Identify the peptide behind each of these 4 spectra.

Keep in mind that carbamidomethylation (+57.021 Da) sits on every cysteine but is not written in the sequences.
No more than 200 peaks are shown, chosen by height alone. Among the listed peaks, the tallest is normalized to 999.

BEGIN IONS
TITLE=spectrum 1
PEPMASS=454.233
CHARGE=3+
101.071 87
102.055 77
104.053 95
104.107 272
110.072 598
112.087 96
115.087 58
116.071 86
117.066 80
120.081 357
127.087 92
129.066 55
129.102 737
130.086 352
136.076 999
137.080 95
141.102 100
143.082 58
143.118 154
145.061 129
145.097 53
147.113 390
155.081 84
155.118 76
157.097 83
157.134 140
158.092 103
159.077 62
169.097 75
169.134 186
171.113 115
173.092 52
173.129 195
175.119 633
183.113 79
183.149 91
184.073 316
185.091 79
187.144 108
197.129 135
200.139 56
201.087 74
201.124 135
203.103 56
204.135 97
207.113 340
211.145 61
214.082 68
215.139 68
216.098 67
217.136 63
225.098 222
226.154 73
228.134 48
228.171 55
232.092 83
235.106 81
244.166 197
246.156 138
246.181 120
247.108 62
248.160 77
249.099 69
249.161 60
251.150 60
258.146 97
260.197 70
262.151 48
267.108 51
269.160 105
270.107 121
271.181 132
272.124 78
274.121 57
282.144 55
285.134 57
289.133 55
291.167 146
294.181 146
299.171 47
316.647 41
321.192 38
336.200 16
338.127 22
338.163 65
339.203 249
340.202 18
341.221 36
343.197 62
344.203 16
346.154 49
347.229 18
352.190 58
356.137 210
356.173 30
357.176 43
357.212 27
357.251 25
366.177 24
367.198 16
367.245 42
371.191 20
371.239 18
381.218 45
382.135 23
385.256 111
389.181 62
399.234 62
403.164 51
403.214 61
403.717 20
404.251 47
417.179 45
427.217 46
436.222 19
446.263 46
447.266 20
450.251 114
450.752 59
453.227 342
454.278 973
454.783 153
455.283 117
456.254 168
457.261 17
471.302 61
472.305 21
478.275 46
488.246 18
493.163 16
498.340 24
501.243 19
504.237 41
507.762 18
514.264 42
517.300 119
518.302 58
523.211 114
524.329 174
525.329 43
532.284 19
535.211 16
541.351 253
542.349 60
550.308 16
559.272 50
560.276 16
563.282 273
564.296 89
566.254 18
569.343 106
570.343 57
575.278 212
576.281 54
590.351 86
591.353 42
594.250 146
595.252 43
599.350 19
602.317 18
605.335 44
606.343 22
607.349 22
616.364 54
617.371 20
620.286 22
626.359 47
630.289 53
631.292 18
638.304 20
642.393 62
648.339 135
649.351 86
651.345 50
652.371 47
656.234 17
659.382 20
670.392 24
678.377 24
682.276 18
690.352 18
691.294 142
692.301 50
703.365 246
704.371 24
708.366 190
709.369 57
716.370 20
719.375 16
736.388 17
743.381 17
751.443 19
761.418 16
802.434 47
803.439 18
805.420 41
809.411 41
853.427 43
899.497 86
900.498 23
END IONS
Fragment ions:
175.12 → y1
523.21 → y4
594.25 → y5
691.29 → y6
346.15 → y6^2
399.23 → b3
456.25 → b4
569.34 → b5
670.39 → b6
158.09 → y1-17
289.13 → y2-17
127.09 → b2-17^2
381.22 → b3-18
652.37 → b6-18
371.24 → a3
642.39 → a6
102.06 → imm(E)
104.05 → imm(M)
112.09 → imm(R-17)
457.26 → b4 isotope
570.34 → b5 isotope
595.25 → y5 isotope
692.30 → y6 isotope
Proposed peptides:
1. RIEGITPAGCMR	good, 90%
Modifications: only the fixed ones

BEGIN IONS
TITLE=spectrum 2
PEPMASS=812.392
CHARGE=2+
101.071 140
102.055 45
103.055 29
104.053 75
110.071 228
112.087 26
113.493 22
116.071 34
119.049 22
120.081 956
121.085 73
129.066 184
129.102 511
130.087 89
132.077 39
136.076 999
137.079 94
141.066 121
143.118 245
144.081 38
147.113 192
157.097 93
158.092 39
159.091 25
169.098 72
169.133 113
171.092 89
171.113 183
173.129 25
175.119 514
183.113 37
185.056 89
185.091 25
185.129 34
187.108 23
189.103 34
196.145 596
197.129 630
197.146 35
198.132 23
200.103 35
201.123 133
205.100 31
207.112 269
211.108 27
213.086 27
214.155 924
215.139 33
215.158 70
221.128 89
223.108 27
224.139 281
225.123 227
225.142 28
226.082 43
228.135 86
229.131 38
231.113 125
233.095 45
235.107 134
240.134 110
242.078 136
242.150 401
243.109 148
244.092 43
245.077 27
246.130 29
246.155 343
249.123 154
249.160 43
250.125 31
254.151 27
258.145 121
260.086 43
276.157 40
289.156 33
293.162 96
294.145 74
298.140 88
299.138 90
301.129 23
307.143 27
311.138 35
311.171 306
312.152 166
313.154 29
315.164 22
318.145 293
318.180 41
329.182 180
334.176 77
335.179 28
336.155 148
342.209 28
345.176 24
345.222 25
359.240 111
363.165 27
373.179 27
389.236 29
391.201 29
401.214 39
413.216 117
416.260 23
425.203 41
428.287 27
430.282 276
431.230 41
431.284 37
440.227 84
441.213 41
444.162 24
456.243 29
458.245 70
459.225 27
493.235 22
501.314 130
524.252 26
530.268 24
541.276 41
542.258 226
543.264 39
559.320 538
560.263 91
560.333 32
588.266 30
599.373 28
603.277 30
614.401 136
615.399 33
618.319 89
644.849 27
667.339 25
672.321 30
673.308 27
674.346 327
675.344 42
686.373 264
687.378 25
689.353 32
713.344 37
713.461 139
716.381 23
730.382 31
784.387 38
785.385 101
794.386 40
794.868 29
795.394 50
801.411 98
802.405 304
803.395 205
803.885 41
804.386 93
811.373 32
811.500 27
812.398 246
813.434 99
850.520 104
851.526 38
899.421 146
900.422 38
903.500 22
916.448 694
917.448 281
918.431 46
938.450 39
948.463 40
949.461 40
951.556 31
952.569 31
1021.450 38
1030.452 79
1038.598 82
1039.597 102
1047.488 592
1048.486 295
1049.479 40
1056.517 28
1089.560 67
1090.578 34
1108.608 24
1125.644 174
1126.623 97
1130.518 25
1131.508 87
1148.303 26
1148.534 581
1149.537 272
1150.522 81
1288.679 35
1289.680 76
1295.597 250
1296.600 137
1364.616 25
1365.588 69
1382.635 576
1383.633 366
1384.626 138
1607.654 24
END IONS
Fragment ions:
175.12 → y1
246.16 → y2
359.24 → y3
430.28 → y4
559.32 → y5
674.35 → y6
802.41 → y7
916.45 → y8
1047.49 → y9
524.25 → y9^2
1148.53 → y10
1295.60 → y11
1382.64 → y12
242.15 → b2
329.18 → b3
158.09 → y1-17
229.13 → y2-17
784.39 → y7-18
785.39 → y7-17
899.42 → y8-17
1130.52 → y10-18
1131.51 → y10-17
1364.62 → y12-18
224.14 → b2-18
225.12 → b2-17
311.17 → b3-18
312.15 → b3-17
459.23 → b4-17
101.07 → a1
214.16 → a2
803.40 → prec-18^2
803.89 → prec-17^2
812.40 → prec^2
173.13 → internal LS-28
183.11 → internal LS-18
185.13 → internal AI
201.12 → internal LS
205.10 → internal TM-28
207.11 → internal SF-28
221.13 → internal FT-28
231.11 → internal FT-18
233.10 → internal TM
235.11 → internal SF
243.11 → internal NQ
244.09 → internal QD
245.08 → internal DE
249.12 → internal FT
318.15 → internal SFT-18
336.16 → internal SFT
102.06 → imm(E)
104.05 → imm(M)
112.09 → imm(R-17)
120.08 → imm(F)
121.09 → imm(F) isotope
215.16 → a2 isotope
225.14 → b2-18 isotope
250.13 → internal FT isotope
313.15 → b3-17 isotope
431.28 → y4 isotope
675.34 → y6 isotope
900.42 → y8-17 isotope
917.45 → y8 isotope
1048.49 → y9 isotope
1149.54 → y10 isotope
1296.60 → y11 isotope
1383.63 → y12 isotope
1384.63 → y12 2nd isotope
Proposed peptides:
1. QLSFTMNQDEAIAR	firm, 99%
Modifications: none

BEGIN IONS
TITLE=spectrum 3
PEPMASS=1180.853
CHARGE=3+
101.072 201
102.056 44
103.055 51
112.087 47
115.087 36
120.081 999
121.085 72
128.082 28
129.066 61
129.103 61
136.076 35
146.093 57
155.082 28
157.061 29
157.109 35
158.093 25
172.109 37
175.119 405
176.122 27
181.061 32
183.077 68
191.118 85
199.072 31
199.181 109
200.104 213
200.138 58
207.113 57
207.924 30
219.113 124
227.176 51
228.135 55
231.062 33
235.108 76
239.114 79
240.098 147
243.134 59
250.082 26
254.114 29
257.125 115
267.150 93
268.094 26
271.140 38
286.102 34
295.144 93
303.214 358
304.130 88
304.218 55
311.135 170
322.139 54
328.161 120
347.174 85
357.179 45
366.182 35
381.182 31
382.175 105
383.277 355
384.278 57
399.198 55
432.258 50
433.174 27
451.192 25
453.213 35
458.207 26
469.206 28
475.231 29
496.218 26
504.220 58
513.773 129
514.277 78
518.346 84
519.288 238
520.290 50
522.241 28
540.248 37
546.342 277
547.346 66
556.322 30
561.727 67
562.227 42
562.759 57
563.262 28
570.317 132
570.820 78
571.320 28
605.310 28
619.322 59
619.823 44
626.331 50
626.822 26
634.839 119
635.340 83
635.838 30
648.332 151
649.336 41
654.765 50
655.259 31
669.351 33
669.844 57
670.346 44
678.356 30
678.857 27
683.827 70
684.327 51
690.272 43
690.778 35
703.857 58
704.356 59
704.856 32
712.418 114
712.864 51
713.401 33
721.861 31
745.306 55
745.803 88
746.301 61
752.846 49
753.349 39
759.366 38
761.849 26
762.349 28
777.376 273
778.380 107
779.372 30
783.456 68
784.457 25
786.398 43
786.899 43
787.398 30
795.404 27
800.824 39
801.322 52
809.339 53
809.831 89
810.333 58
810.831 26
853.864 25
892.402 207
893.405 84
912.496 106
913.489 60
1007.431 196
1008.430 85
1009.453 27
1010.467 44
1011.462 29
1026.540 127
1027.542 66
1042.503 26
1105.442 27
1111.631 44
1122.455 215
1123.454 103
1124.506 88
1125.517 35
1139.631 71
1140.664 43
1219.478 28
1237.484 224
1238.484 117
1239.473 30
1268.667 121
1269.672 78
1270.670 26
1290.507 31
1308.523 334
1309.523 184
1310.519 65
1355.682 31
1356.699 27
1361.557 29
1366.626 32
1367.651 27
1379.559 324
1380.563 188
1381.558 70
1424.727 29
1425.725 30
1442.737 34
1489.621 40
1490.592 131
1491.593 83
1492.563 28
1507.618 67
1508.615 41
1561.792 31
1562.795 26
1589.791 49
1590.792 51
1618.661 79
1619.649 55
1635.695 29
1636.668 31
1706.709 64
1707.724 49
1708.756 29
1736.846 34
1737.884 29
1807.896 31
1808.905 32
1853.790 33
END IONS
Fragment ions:
175.12 → y1
303.21 → y2
432.26 → y3
519.29 → y4
648.33 → y5
777.38 → y6
892.40 → y7
1007.43 → y8
504.22 → y8^2
1122.46 → y9
561.73 → y9^2
1237.48 → y10
1308.52 → y11
654.77 → y11^2
1379.56 → y12
1507.62 → y13
1706.71 → y15
853.86 → y15^2
1853.79 → y16
227.18 → b2
383.28 → b3
546.34 → b4
1010.47 → b8
1124.51 → b9
562.76 → b9^2
1366.63 → b11
683.83 → b11^2
157.11 → y1-18
158.09 → y1-17
759.37 → y6-18
1105.44 → y9-17
1219.48 → y10-18
1290.51 → y11-18
1361.56 → y12-18
1489.62 → y13-18
1490.59 → y13-17
745.31 → y13-18^2
745.80 → y13-17^2
1618.66 → y14-17
809.34 → y14-18^2
809.83 → y14-17^2
712.42 → b6-98
783.46 → b7-98
912.50 → b8-98
1026.54 → b9-98
513.77 → b9-98^2
1139.63 → b10-98
570.32 → b10-98^2
1268.67 → b11-98
634.84 → b11-98^2
1355.68 → b12-98
678.36 → b12-98^2
1442.74 → b13-98
721.86 → b13-98^2
761.85 → b13-18^2
762.35 → b13-17^2
1589.79 → b14-98
795.40 → b14-98^2
1807.90 → b16-98
199.18 → a2
518.35 → a4
172.11 → internal AQ-28
191.12 → internal FA-28
200.10 → internal AQ
200.14 → internal NL-28
207.11 → internal SF-28
219.11 → internal FA
228.14 → internal NL
231.06 → internal DD
235.11 → internal SF
243.13 → internal LE
257.13 → internal QQ
267.15 → internal FF-28
271.14 → internal QAA
295.14 → internal FF
304.13 → internal SSF-18
322.14 → internal SSF
328.16 → internal AQQ
347.17 → internal FAQ
357.18 → internal ENL
366.18 → internal FFA
382.18 → internal SFF
399.20 → internal AQQA
453.21 → internal SFFA
469.21 → internal SSFF
475.23 → internal FAQQ
101.07 → imm(Q)
102.06 → imm(E)
112.09 → imm(R-17)
120.08 → imm(F)
136.08 → imm(Y)
121.09 → imm(F) isotope
176.12 → y1 isotope
304.22 → y2 isotope
384.28 → b3 isotope
514.28 → b9-98^2 isotope
520.29 → y4 isotope
547.35 → b4 isotope
562.23 → y9^2 isotope
563.26 → b9^2 isotope
570.82 → b10-98^2 isotope
571.32 → b10-98^2 2nd isotope
635.34 → b11-98^2 isotope
635.84 → b11-98^2 2nd isotope
649.34 → y5 isotope
678.86 → b12-98^2 isotope
684.33 → b11^2 isotope
746.30 → y13-17^2 isotope
778.38 → y6 isotope
784.46 → b7-98 isotope
810.33 → y14-17^2 isotope
810.83 → y14-17^2 2nd isotope
893.41 → y7 isotope
1008.43 → y8 isotope
1011.46 → b8 isotope
1027.54 → b9-98 isotope
1123.45 → y9 isotope
1125.52 → b9 isotope
1238.48 → y10 isotope
1269.67 → b11-98 isotope
1270.67 → b11-98 2nd isotope
1309.52 → y11 isotope
1310.52 → y11 2nd isotope
1380.56 → y12 isotope
1381.56 → y12 2nd isotope
1491.59 → y13-17 isotope
1508.62 → y13 isotope
1590.79 → b14-98 isotope
1707.72 → y15 isotope
1808.91 → b16-98 isotope
Proposed peptides:
1. LIRYPS(+79.97)AENLESSFFAQQAADDDDEESEKR	firm, 99%
Modifications: phosphorylation on S6

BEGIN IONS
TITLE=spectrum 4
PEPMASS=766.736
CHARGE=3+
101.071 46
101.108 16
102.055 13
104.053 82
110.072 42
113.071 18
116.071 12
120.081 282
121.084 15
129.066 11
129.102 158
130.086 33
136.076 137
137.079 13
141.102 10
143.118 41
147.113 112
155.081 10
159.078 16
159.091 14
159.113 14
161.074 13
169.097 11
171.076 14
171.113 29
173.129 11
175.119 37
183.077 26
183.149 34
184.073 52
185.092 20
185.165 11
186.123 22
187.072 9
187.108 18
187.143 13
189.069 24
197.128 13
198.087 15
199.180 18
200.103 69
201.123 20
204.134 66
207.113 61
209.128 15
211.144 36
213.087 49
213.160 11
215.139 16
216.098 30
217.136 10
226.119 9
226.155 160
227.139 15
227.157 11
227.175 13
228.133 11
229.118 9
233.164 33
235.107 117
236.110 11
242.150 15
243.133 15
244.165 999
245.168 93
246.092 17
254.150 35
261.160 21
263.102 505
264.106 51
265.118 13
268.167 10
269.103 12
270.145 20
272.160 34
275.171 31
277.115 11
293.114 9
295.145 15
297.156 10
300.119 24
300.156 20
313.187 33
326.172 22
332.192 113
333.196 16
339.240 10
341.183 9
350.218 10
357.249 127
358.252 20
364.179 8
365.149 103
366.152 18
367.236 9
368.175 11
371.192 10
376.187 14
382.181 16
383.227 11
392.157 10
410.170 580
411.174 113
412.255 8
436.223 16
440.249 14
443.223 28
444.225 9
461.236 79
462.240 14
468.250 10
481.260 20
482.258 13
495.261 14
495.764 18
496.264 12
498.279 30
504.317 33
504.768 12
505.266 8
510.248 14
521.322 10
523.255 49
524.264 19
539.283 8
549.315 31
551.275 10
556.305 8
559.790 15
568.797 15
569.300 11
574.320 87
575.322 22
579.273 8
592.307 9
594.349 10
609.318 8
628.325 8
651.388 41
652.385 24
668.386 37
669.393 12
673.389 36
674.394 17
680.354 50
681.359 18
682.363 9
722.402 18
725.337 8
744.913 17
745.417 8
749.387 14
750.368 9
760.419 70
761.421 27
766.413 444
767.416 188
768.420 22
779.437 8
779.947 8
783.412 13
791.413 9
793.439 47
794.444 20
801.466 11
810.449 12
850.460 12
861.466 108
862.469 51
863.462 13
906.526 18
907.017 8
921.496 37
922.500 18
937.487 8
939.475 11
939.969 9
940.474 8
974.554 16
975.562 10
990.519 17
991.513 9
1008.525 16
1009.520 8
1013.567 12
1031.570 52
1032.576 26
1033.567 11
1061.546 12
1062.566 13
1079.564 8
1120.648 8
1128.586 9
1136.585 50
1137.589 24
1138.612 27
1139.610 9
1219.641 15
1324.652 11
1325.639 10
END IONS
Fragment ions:
147.11 → y1
204.13 → y2
275.17 → y3
332.19 → y4
461.24 → y5
574.32 → y6
673.39 → y7
760.42 → y8
861.47 → y9
974.55 → y10
1031.57 → y11
1219.64 → y13
200.10 → b2
313.19 → b3
412.26 → b4
549.32 → b5
680.35 → b6
793.44 → b7
921.50 → b8
1008.53 → b9
504.77 → b9^2
1079.56 → b10
1136.59 → b11
568.80 → b11^2
1324.65 → b13
129.10 → y1-18
130.09 → y1-17
186.12 → y2-18
187.11 → y2-17
443.22 → y5-18
556.31 → y6-18
1013.57 → y11-18
183.08 → b2-17
990.52 → b9-18
495.76 → b9-18^2
1061.55 → b10-18
559.79 → b11-18^2
521.32 → a5
198.09 → internal SAG-18
216.10 → internal SAG
246.09 → internal GMG
254.15 → internal GLT-18
272.16 → internal GLT
300.16 → internal LEG
350.22 → internal LVH
368.18 → internal VHM
371.19 → internal LEGA
481.26 → internal LVHM
510.25 → internal HMLQ
101.07 → imm(Q)
101.11 → imm(K)
102.06 → imm(E)
104.05 → imm(M)
110.07 → imm(H)
333.20 → y4 isotope
444.23 → y5-18 isotope
462.24 → y5 isotope
496.26 → b9-18^2 isotope
505.27 → b9^2 isotope
569.30 → b11^2 isotope
575.32 → y6 isotope
674.39 → y7 isotope
681.36 → b6 isotope
682.36 → b6 2nd isotope
761.42 → y8 isotope
794.44 → b7 isotope
862.47 → y9 isotope
922.50 → b8 isotope
975.56 → y10 isotope
1009.52 → b9 isotope
1032.58 → y11 isotope
1137.59 → b11 isotope
Proposed peptides:
1. AQLVHMLQSAGMGLTSVLEGAGK	firm, 99%
Modifications: none

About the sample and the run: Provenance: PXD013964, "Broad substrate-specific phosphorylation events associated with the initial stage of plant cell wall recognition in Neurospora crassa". This sample is of Neurospora crassa origin. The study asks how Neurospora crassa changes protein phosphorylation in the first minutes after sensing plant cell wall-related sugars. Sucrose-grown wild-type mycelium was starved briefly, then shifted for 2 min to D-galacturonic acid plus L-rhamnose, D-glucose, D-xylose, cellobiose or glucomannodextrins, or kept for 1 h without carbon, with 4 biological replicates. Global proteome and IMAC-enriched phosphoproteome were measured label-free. Protease used: trypsin. These spectra were measured on Q Exactive.